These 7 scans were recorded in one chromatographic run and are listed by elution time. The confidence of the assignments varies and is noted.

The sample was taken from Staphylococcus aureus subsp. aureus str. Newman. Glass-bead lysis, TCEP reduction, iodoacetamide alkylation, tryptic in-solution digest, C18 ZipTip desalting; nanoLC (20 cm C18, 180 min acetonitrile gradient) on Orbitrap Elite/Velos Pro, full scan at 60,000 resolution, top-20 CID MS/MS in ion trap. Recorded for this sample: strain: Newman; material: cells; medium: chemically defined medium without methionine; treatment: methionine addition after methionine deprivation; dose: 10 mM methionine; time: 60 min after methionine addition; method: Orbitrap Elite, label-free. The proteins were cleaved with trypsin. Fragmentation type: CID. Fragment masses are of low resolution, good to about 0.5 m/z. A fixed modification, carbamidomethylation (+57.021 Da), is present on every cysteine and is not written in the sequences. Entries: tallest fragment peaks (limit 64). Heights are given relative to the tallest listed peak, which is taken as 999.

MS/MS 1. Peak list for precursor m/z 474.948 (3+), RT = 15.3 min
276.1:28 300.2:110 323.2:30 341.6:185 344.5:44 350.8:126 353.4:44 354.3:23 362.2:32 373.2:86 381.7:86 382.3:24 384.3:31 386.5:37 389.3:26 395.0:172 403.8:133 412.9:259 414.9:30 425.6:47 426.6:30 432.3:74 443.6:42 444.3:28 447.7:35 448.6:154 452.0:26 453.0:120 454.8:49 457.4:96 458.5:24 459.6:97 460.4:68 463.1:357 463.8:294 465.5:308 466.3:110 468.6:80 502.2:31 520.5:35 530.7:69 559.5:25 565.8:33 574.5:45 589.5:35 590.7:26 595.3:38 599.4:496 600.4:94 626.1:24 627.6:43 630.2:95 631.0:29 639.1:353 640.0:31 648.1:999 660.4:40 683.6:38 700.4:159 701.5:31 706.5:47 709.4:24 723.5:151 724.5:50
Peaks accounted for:
y2: 276.1
y5²⁺: 300.2
y6²⁺: 350.8
b4: 384.3
y3: 389.3
b8-H2O²⁺: 403.8
b8²⁺: 412.9
b6: 595.3
y5: 599.4
y5 13C: 600.4
b12²⁺: 639.1
y12²⁺: 648.1
y6: 700.4
y6 13C: 701.5
b7: 723.5
b7 13C: 724.5
Putative peptide: KPGTPNKTPLLEK (firm)
Bonds covered: 8 of 12 | Protein match: Ribosomal RNA small subunit methyltransferase G (rsmG, A6QKK0) | Residues: 227-239 | Protein's organism: Staphylococcus aureus

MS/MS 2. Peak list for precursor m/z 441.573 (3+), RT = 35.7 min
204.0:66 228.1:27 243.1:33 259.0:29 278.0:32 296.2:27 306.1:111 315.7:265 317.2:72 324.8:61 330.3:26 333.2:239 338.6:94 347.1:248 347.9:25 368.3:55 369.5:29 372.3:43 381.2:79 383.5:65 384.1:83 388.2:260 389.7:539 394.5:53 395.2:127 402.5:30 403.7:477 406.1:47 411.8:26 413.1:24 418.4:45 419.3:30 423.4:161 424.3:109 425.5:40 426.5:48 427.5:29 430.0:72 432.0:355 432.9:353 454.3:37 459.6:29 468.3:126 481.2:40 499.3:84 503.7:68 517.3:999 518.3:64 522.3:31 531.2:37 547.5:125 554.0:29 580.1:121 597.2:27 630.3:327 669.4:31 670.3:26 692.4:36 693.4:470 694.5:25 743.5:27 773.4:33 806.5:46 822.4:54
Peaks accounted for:
y7²⁺ or b7²⁺: 403.7
b4-H2O or y4-H2O: 499.3
y4 or b4: 517.3
Putative peptide: QKIM[Oxidation]SSDKTIR (tentative)

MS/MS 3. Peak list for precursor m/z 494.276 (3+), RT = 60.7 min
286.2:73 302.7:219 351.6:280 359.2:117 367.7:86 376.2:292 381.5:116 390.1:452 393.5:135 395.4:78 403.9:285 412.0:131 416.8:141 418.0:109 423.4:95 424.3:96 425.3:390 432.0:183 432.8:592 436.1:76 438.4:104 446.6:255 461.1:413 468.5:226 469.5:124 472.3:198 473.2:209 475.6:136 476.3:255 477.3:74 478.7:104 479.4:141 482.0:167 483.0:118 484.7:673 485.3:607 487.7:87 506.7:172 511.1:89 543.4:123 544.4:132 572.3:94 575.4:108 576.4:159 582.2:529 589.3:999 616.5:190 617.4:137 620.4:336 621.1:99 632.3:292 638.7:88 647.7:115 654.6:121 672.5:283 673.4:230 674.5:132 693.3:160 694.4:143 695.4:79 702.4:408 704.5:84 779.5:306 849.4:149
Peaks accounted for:
y5-H2O²⁺: 286.2
y6²⁺: 351.6
b6²⁺: 390.1
y7²⁺: 425.3
y4: 461.1
y8²⁺: 506.7
b8²⁺: 511.1
b9²⁺: 575.4
y5: 589.3
y10²⁺: 620.4
b5 or b10²⁺: 632.3
y6: 702.4
b6: 779.5
y7: 849.4
Putative peptide: LKNLYFLQENAK (firm)
Bonds covered: 7 of 11 | Protein match: Uncharacterized protein (NWMN_2045, A0A0H3K9S4) | Residues: 242-253 | Protein's organism: Staphylococcus aureus

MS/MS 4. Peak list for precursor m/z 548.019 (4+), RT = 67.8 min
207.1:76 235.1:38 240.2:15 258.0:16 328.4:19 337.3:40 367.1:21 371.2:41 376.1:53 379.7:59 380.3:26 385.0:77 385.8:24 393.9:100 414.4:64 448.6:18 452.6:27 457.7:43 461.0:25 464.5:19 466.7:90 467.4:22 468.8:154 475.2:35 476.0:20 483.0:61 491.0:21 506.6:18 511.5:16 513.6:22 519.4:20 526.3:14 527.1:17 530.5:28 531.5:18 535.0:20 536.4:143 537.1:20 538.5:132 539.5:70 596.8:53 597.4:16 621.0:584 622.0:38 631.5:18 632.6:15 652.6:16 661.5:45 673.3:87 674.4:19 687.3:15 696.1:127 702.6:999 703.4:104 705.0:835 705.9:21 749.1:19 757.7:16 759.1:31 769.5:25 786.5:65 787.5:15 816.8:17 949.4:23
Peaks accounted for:
b6²⁺: 337.3
b7²⁺: 393.9
y12³⁺: 468.8
b8²⁺: 475.2
y9²⁺: 483.0
y10-H2O²⁺: 538.5
y11²⁺: 621.0
b6: 673.3
b6 13C: 674.4
y12²⁺: 702.6
y13²⁺: 759.1
b7: 786.5
b7 13C: 787.5
b8: 949.4
Putative peptide: TREGNDLYFEMSDSGVIKK (good)
Bonds covered: 4 of 18 | Protein match: ATP synthase subunit beta (atpD, A6QIU7) | Residues: 189-207 | Protein's organism: Staphylococcus aureus

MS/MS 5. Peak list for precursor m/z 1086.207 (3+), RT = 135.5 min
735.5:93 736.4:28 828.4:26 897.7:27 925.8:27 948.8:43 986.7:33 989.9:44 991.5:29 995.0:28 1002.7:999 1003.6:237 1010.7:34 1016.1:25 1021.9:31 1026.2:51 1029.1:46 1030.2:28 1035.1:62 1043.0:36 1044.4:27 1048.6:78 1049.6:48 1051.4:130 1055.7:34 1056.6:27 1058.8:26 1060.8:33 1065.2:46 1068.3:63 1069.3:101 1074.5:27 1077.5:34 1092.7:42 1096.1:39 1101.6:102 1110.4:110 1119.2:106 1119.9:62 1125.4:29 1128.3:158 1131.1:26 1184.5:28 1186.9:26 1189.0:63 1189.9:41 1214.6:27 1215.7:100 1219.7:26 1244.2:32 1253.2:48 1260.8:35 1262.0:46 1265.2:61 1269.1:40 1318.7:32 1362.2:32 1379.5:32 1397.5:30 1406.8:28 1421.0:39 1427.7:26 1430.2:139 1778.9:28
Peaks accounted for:
y7: 735.5
y7 13C: 736.4
b8: 828.4
y18²⁺: 948.8
y10: 1002.7
y10 13C: 1003.6
b19²⁺: 1035.1
y11: 1101.6
b21-H2O²⁺: 1119.2
b21²⁺: 1128.3
b12: 1260.8
y26²⁺: 1379.5
y27²⁺: 1430.2
Putative peptide: DLGITNDVGYIVTKDDM[Oxidation]TTSVPGIFAAGDVR (good)
Bonds covered: 9 of 30 | Protein match: Thioredoxin reductase (trxB, P66010) | Residues: 249-279 | Protein's organism: Staphylococcus aureus

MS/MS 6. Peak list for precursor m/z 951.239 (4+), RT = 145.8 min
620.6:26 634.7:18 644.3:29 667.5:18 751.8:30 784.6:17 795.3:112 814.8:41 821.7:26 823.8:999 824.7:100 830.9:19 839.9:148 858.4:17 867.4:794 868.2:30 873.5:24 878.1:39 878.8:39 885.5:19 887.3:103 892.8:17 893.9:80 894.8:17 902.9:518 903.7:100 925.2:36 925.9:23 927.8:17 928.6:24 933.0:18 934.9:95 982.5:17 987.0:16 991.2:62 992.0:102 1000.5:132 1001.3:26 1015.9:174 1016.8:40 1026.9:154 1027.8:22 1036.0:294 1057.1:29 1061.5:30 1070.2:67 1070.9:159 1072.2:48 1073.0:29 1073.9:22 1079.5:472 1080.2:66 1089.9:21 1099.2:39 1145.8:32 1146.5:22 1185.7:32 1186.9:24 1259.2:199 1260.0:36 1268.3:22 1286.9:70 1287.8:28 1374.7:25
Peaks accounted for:
y15²⁺: 795.3
y16²⁺: 823.8
y24³⁺: 839.9
y17²⁺ or y25-H2O³⁺: 867.4
b16²⁺: 887.3
y18-H2O²⁺ or y18-NH3²⁺: 893.9
y18²⁺: 902.9
y20²⁺: 1015.9
b19-H2O²⁺ or b19-NH3²⁺: 1026.9
b19²⁺: 1036.0
y21²⁺: 1072.2
b20²⁺: 1079.5
y22²⁺: 1145.8
b11: 1185.7
Putative peptide: KGAYTVYGSEETPEFLLLASGSEVSLAVEAAKDLEK (good)
Bonds covered: 9 of 35 | Protein match: Transketolase (tkt, P66962) | Residues: 538-573 | Protein's organism: Staphylococcus aureus

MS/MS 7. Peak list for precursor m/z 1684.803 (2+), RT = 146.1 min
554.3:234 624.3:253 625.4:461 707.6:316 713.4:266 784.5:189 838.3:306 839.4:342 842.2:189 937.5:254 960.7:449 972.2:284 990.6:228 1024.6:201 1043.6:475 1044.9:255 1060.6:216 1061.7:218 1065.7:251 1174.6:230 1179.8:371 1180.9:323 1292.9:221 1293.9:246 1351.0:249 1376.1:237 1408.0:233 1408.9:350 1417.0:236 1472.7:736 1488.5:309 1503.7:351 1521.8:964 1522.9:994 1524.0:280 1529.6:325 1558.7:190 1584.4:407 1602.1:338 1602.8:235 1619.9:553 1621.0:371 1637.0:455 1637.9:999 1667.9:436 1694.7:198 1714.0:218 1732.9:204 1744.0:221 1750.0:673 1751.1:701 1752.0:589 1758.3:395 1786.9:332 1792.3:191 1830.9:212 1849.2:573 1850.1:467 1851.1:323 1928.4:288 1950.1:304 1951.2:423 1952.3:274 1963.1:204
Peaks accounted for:
y6: 624.3
y9: 937.5
b10-NH3: 1043.6
b10: 1060.6
y10: 1065.7
y11: 1179.8
y11 13C: 1180.9
y12: 1292.9
y13: 1408.0
b14-NH3: 1503.7
y14: 1521.8
y14 13C: 1522.9
b15-NH3: 1602.8
b15: 1619.9
b15 13C: 1621.0
y15: 1637.0
b16: 1732.9
y16: 1750.0
y16 13C: 1751.1
b17-NH3: 1830.9
y17: 1849.2
y17 13C: 1850.1
y18: 1950.1
y18 13C: 1951.2
Putative peptide: GQQINEGDFAPDFTVLDNDLNQVTLADYAGK (good)
Bonds covered: 12 of 30 | Protein match: Thiol peroxidase (tpx, P66954) | Residues: 15-45 | Protein's organism: Staphylococcus aureus